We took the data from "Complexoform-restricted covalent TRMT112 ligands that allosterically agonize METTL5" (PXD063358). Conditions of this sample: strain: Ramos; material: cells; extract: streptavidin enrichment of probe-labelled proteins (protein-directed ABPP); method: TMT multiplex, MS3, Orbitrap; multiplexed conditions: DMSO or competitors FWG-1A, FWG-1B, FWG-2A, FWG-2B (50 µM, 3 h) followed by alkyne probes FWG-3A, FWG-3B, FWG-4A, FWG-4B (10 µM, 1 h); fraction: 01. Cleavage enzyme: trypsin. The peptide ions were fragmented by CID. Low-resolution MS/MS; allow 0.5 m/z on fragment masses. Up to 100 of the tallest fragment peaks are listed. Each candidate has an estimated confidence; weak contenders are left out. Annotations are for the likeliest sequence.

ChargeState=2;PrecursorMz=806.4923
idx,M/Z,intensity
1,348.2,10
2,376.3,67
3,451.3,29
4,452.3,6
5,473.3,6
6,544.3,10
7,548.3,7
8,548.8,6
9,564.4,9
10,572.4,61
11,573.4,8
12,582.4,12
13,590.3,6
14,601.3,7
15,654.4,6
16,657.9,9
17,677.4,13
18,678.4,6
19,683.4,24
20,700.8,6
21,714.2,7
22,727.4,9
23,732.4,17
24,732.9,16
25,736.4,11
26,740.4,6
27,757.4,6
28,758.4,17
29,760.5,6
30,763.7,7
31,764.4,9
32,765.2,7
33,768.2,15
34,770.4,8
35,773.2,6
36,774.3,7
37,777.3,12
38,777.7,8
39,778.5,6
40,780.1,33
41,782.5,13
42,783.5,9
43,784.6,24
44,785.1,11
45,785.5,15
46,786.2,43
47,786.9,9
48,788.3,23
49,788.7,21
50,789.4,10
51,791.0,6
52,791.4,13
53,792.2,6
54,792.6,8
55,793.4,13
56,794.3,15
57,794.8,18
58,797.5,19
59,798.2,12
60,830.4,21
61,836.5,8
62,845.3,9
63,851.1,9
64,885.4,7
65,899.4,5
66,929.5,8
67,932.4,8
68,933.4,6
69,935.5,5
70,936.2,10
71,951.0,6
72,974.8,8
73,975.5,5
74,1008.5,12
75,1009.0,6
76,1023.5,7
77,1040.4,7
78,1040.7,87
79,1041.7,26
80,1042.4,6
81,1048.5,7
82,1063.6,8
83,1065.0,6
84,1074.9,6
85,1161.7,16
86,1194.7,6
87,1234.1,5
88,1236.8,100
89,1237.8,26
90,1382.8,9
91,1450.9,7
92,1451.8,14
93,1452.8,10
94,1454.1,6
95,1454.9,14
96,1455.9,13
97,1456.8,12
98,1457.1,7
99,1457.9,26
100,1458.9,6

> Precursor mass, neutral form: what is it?
1610.970 Da, from (m/z − 1.00728) × 2.

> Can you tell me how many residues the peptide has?
A total of 9 residues.

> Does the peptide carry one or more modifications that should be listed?
Yes, specifically a TMTpro tag on the N-terminus and a TMTpro tag on K9.

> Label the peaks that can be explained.
m/z 348.2: a1+
m/z 376.3: b1+
m/z 451.3: y1+
m/z 452.3: y1+ M+1
m/z 473.3: b2+
m/z 544.3: a3+
m/z 564.4: y2-H2O+
m/z 572.4: b3+
m/z 573.4: b3+ M+1
m/z 582.4: y2+
m/z 683.4: y3+
m/z 782.5: b5+
m/z 797.5: p-H2O++
m/z 830.4: y4+
m/z 929.5: b6+
m/z 1023.5: y6-NH3+
m/z 1040.7: y6+
m/z 1041.7: y6+ M+1
m/z 1161.7: b8+
m/z 1236.8: y8+
m/z 1237.8: y8+ M+1

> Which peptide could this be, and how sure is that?
1. (tmtpro)-APVPLFTMK(tmtpro) (99%)

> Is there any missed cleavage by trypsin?
None present.

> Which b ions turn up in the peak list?
b1, b2, b3, b5, b6 and b8.

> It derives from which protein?
Kinesin-like protein KIF18B (KIF18B, Q86Y91), residues 760 to 768.